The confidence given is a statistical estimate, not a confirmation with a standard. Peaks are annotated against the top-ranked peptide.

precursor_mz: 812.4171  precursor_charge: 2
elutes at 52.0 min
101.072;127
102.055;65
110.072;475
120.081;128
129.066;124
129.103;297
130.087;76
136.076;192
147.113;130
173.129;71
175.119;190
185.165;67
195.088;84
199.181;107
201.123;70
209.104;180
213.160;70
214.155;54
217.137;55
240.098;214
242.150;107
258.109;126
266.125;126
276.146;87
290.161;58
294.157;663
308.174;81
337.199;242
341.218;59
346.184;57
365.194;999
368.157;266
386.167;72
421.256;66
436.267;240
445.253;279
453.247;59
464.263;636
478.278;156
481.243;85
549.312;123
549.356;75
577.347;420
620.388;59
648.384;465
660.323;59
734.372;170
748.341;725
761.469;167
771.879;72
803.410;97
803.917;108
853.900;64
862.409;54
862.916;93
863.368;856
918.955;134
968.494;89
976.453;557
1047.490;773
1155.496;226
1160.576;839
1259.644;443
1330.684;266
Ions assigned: imm(H) (110.072), a(2) (129.103), y(1) (175.119), internal-VL-28 (185.165), internal-GH (195.088), internal-HA (209.104), internal-VL (213.160), internal-GHA (266.125), b(3)-18 (276.146), b(3) (294.157), internal-HAV (308.174), a(4) (337.199), y(3) (346.184), b(4) (365.194), internal-DVNG (386.167), internal-HAVL (421.256), a(5) (436.267), y(4) (445.253), b(5) (464.263), b(6) (577.347), a(7) (620.388), b(7) (648.384), y(14)^2 (734.372), y(7) (748.341), b(8) (761.469), p-18^2 (803.410), p-18^2+i (803.917), y(8) (863.368), y(9) (976.453), y(10) (1047.490), y(11) (1160.576), y(12) (1259.644), y(13) (1330.684)
Peptide matches:
  VGHAVLAIN(deam)GMDVNGR - 99%
Calculated mass: 1622.8199 Da
Precursor error: -0.1 ppm
Intensity explained: 77%
Bonds covered: 11 of 15
Source protein: Trafficking protein particle complex subunit 4 (TRAPPC4, Q9Y296)
Taxon: Homo sapiens
Measured neutral mass: 1622.820 Da
Residues the ladder does not order: V1-G2, G10-D12, N14-G15

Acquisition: The sample derives from Homo sapiens. Sample conditions: material: bladder tissue; method: LC-MS/MS, Q Exactive HF. Enzymatic digestion was performed using trypsin. Fragmentation mode: HCD.